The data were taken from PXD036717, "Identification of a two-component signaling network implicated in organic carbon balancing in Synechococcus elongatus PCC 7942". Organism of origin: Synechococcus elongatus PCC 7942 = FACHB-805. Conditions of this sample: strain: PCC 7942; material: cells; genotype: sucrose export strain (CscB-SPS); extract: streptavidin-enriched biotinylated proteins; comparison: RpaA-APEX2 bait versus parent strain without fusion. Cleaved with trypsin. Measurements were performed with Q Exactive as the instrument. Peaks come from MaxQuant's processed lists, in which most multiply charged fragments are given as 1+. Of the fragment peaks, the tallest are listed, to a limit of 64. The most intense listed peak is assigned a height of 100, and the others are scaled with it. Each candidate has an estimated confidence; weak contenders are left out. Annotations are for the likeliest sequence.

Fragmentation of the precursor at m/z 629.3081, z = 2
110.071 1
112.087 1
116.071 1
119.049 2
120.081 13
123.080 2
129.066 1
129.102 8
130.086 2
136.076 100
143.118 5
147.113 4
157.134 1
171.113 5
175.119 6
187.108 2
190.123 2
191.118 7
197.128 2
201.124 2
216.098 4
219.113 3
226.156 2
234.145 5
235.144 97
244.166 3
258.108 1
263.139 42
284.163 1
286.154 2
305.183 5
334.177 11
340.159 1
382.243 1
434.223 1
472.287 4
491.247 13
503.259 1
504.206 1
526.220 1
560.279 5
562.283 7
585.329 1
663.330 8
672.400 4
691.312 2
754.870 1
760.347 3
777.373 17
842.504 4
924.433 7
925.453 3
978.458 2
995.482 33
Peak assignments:
mz,ion
147.11,y1
234.15,y2
305.18,y3
434.22,y4
491.25,y5
562.28,y6
663.33,y7
777.37,y8
924.43,y9
995.48,y10
263.14,b2
334.18,b3
129.10,y1-H2O
130.09,y1-NH3
760.35,y8-NH3
978.46,y10-NH3
235.14,a2
129.07,int AG
143.12,int VA-CO
171.11,int VA
191.12,int AF-CO
216.10,int NT
219.11,int AF
258.11,int AGQ[+0.9840]
120.08,imm(F)
136.08,imm(Y)
Likeliest peptide: YVAFNTAGQ[+0.9840]ASK (confidence 99%)
Modified residues: deamidation on Q9
Molecular formula: C56H84N14O19
Bond coverage: 10 of 11
Species: Synechococcus elongatus
Precursor neutral mass: 1256.602 Da